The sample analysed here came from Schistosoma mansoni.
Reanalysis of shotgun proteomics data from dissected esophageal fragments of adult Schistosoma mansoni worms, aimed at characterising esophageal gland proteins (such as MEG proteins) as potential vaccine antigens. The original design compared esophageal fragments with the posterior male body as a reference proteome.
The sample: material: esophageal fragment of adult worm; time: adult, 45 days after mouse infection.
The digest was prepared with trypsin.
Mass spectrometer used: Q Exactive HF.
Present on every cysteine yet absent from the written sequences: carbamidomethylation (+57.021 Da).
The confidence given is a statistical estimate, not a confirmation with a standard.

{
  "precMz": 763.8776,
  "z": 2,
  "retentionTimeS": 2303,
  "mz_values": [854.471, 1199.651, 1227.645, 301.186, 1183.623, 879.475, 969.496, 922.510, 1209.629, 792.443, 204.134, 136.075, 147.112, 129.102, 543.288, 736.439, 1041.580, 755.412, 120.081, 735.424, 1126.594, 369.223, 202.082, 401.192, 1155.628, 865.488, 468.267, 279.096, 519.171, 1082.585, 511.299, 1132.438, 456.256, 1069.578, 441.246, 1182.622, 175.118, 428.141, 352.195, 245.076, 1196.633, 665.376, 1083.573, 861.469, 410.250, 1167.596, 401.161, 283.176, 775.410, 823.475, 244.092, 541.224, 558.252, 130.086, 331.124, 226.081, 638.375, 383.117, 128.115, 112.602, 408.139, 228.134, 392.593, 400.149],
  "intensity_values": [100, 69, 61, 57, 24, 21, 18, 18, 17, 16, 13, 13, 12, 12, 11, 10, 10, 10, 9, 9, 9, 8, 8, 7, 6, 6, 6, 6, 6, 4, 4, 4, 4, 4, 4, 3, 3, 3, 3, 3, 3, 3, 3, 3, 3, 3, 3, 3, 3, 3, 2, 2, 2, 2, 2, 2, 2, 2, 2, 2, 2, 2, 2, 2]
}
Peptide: SNENLDPTISSPPR, 99%
Mods: none; Molecular formula: C63H103N19O25; Calculated mass: 1525.7372 Da; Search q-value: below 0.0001; Precursor neutral mass: 1525.741 Da; Order not shown by the fragments: S1-N2, P7-I9
Assigned peaks:
854.47: y8
969.50: y9
543.29: y5
369.22: y3
202.08: b2
1082.59: y10
456.26: y4
175.12: y1
428.14: b4-NH3
352.20: y3-NH3
1196.63: y11
541.22: b5-NH3
558.25: b5
331.12: b3
Likely interfering peptide: RGPVTPGVTGFGTPGK, 2+, precursor 764.41. Ions: y1 147.11, y2 204.13, y3 301.19, b4 410.25, b5 511.30, b7 665.38, b9 865.49, b10 922.51, b11 1069.58, b12 1126.59, b13 1227.65